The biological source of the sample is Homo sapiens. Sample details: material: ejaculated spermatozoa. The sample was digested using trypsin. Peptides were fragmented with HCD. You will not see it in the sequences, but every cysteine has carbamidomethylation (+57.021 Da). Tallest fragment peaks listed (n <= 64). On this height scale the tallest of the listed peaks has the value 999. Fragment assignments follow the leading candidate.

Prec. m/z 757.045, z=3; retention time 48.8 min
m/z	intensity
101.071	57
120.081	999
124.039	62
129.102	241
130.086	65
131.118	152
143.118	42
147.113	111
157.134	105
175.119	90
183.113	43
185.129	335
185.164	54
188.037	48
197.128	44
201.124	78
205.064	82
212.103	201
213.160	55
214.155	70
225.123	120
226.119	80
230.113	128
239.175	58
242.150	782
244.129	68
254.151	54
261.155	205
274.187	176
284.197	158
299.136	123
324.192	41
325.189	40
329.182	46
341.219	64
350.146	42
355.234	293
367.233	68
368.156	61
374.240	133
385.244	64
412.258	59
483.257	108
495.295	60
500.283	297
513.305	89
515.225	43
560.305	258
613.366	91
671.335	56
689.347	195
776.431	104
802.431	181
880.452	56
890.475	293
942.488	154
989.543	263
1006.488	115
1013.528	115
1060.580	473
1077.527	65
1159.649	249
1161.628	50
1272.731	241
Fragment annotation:
- 147.113: y1 +K
- 261.155: y2 +N
- 374.240: y3 +L
- 560.305: y5 +GE
- 689.347: y6 +E
- 802.431: y7 +L
- 1006.488: y9 +GM[Oxidation]
- 1077.527: y10 +A
- 185.129: b2 +LA
- 284.197: b3 +V
- 385.244: b4 +T
- 513.305: b5 +Q
- 129.102: y1-H2O
- 130.086: y1-NH3
- 244.129: y2-NH3
- 671.335: y6-H2O
- 942.488: y9-CH4SO
- 1013.528: y10-CH4SO
- 367.233: b4-H2O
- 495.295: b5-H2O
- 880.452: b9-H2O
- 157.134: a2
- 299.136: internal PNS
- 329.182: internal VTQ
- 101.071: imm(Q)
- 120.081: imm(F)
Suggested sequence: LAVTQPNSSFFAGM[Oxidation]LEGELNK (prob. 99%)
Chemical formula: C100H157N25O33S | Monoisotopic mass: 2268.1096 Da | Share of listed intensity explained: 44% | Backbone bonds with an ion: 12 of 20 | Protein: Fibronectin type III domain-containing protein 8 (FNDC8, Q8TC99) | Position in protein: 100-120 | Precursor neutral mass: 2268.113 Da